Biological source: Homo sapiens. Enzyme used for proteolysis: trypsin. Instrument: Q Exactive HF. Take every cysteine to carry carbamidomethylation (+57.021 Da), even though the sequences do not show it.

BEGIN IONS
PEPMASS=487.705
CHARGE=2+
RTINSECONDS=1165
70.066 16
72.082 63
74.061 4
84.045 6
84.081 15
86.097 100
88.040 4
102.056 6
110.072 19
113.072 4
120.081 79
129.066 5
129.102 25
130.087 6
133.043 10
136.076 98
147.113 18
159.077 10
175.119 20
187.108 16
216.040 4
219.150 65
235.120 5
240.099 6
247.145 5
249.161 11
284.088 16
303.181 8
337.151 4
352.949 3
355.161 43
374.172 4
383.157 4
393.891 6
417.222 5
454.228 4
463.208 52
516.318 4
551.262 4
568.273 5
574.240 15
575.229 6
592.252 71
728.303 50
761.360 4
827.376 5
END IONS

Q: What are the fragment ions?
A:
175.119 → y_1
303.181 → y_2
463.208 → y_3
592.252 → y_4
284.088 → b_3
383.157 → b_4
574.240 → y_4-H2O
575.229 → y_4-NH3
84.045 → a_1
355.161 → a_4
72.082 → Imm-V
88.040 → Imm-D
102.056 → Imm-E
133.043 → Imm-C(cam)

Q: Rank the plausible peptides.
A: (pyro)-QGDVECQR (firm)
Likely interfering peptide: FVCNSGYK [z=2] - y_1 147.113, b_2 247.145, y_4 454.228, y_5 568.273, y_6 728.303, y_7 827.376